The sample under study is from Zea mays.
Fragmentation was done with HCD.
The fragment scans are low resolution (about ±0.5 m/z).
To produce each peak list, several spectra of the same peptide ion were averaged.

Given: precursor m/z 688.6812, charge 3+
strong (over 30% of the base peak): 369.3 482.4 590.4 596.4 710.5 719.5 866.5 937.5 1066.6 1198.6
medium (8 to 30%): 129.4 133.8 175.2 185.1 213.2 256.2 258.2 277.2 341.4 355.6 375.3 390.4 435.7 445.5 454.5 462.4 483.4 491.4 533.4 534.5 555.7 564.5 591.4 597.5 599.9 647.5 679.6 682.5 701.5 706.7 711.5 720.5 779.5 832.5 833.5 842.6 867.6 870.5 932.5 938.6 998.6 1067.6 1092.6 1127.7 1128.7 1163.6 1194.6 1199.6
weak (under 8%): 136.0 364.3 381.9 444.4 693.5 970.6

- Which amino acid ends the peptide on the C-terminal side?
  Arginine (R).

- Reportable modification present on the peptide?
  Yes, as follows: carbamidomethylation on C7.

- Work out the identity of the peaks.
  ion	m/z
y1	175.2
y3	375.3
y4	462.4
y5	533.4
y6	590.4
y7	719.5
y8	866.5
y9	937.5
y10	1066.6
y11	1194.6
b2	256.2
b3	369.3
b3^2	185.1
b4	482.4
b5	596.4
b6	710.5
b7	870.5
b7^2	435.7
b8	998.6
b9	1127.7
b9^2	564.5
b10	1198.6
b10^2	599.9
y4-18	444.4
y7-18	701.5
b6-17	693.5
a3	341.4
a4	454.5
a6	682.5
a7	842.6
a8	970.6
b4+i	483.4
y6+i	591.4
b5+i	597.5
b6+i	711.5
y7+i	720.5
y8+i	867.6
y9+i	938.6
y10+i	1067.6
b9+i	1128.7
b10+i	1199.6

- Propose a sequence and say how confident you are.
  1. RVLLNNC(cam)QEAFEGASSLR (0.99)

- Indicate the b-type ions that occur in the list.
  b2, b3, b4, b5, b6, b7, b8, b9 and b10.

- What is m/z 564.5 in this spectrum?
  Peak at m/z 564.5, assigned b9^2: the first 9 residues (RVLLNNCQE), charge 2+.

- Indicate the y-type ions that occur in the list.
  y1, y3, y4, y5, y6, y7, y8, y9, y10 and y11.